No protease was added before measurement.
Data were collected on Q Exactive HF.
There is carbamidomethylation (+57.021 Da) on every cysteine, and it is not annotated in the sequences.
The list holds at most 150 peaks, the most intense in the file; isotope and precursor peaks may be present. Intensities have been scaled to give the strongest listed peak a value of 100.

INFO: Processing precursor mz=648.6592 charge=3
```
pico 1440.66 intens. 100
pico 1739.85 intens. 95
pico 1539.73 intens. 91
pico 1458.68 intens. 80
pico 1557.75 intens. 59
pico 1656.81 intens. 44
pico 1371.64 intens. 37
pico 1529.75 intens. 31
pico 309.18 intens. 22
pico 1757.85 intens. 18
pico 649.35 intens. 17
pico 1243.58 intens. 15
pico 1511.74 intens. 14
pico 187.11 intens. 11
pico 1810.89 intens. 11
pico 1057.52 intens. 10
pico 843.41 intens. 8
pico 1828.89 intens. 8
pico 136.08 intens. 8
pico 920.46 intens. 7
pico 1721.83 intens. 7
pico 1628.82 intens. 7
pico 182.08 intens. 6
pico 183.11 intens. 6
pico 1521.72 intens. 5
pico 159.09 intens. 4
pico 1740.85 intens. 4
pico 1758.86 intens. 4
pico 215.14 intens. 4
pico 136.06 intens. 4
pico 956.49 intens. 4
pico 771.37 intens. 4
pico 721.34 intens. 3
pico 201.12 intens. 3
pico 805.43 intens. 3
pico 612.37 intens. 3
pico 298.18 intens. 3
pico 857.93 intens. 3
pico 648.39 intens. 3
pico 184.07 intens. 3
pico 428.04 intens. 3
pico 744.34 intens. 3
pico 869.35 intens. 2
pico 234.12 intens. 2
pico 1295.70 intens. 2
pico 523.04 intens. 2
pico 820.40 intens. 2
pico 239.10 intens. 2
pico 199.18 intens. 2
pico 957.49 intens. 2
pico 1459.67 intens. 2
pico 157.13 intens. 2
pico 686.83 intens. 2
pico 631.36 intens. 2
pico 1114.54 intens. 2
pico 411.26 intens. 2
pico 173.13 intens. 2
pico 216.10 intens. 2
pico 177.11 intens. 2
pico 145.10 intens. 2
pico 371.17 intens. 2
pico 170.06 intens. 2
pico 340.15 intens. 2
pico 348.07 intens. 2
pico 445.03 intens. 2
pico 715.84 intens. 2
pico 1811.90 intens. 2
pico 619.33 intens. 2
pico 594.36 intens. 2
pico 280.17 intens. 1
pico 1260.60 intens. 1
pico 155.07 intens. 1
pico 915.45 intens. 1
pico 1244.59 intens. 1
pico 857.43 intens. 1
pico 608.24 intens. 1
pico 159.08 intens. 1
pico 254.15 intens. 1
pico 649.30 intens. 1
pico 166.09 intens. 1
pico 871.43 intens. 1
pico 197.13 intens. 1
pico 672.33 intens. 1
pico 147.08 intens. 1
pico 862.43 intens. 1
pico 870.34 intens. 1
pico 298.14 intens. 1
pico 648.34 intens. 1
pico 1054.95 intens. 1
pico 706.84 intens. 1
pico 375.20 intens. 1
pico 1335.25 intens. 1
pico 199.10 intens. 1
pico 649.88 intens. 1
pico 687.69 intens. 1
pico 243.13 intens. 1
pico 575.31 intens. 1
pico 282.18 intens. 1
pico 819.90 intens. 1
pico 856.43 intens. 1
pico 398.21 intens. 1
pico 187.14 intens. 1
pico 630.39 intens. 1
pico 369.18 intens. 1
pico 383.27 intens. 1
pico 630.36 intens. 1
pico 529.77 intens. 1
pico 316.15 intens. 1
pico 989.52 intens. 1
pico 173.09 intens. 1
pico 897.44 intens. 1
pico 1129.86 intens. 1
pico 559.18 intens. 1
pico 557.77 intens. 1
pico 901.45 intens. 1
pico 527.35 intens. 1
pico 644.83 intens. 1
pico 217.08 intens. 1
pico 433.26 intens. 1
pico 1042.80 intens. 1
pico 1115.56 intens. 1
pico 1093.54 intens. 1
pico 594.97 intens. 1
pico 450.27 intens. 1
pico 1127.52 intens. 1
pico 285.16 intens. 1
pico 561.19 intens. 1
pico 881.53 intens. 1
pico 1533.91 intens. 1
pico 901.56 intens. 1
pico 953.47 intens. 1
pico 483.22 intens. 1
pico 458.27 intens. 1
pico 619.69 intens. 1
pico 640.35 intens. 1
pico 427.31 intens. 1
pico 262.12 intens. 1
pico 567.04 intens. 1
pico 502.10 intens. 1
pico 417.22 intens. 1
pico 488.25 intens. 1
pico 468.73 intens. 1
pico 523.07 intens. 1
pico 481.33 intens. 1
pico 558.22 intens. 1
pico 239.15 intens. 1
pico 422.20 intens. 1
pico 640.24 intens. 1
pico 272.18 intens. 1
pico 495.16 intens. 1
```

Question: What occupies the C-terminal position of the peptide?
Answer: Proline [P].

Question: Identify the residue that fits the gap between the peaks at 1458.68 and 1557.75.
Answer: Delta = 99.07; match: valine (V) (residue mass 99.07).

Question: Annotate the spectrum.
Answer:
Imm-Y 136.08
int(TA-CO) 145.10
Imm-W 159.09
int(TA) 173.09
int(VT-CO) 173.13
int(VT-H2O) 183.11
y2 187.11
int(VT) 201.12
int(QS) 216.10
b3 433.26
b9 2+ 557.77
b4 619.33
b6 805.43
b14-H2O 2+ 819.90
b14-NH3 2+ 820.40
b7 920.46
b8 1057.52
b9 1114.54
b10 1243.58
b10 13C 1244.59
b11 1371.64
b12-H2O 1440.66
b12 1458.68
b12 13C 1459.67
a13 1529.75
b13-H2O 1539.73
b13 1557.75
a14 1628.82
b14 1656.81
b15-H2O 1739.85
b15-H2O 13C 1740.85
b15 1757.85
b15 13C 1758.86
b16-H2O 1810.89
b16-H2O 13C 1811.90
b16 1828.89

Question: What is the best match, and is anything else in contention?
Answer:
1) YRLWSVDHGEQSVVTAP, 0.99